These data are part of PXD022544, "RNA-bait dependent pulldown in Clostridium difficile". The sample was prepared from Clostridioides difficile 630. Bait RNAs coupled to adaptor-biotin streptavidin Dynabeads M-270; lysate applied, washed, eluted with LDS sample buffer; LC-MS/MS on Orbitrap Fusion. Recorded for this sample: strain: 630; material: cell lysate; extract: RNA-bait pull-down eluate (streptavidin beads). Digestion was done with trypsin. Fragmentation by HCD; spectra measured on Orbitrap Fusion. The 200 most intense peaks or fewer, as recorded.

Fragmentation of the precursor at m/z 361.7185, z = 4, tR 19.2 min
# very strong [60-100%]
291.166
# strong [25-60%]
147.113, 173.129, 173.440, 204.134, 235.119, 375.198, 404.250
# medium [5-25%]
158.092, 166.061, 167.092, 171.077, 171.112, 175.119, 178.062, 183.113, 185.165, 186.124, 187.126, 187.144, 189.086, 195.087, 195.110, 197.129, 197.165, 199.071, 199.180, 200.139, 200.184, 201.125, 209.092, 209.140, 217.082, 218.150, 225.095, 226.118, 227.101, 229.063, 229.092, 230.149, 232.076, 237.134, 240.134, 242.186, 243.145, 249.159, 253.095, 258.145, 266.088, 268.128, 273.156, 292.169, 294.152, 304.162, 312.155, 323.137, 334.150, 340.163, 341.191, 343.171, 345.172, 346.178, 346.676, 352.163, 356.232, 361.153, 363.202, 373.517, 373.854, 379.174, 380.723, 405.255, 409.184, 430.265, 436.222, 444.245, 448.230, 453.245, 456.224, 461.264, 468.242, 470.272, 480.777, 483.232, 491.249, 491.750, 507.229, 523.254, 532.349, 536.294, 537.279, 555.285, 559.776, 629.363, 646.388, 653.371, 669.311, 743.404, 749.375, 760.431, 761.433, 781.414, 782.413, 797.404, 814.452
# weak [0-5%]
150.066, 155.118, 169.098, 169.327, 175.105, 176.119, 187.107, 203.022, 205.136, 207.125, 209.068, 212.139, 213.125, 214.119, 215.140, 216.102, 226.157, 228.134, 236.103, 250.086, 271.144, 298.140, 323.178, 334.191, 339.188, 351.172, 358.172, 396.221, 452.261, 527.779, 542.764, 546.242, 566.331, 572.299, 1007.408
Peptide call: IIKESLNNKISGK
Reliability: very high, 99%
Theoretical neutral mass: 1442.8457 Da | Error: -0.5 ppm | Intensity explained: 31% | Backbone bonds with an ion: 8 of 12 | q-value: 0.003 | Organism: Clostridioides difficile | Residues whose order the peaks leave open: I1-E4, S5-L6
Peaks accounted for: 147.113 y1, 204.134 y2, 291.166 y3, 404.250 y4, 532.349 y5, 646.388 y6, 760.431 y7, 380.723 y7++, 480.777 y9++, 186.124 y2-H2O, 187.107 y2-NH3, 273.156 y3-H2O, 629.363 y6-NH3, 743.404 y7-NH3, 536.294 y10-H2O++, 199.180 a2, 240.134 ISG-H2O internal, 258.145 ISG internal, 356.232 NKI internal, 470.272 LNNK internal, 200.184 a2 13C, 205.136 y2 13C, 292.169 y3 13C, 405.255 y4 13C, 761.433 y7 13C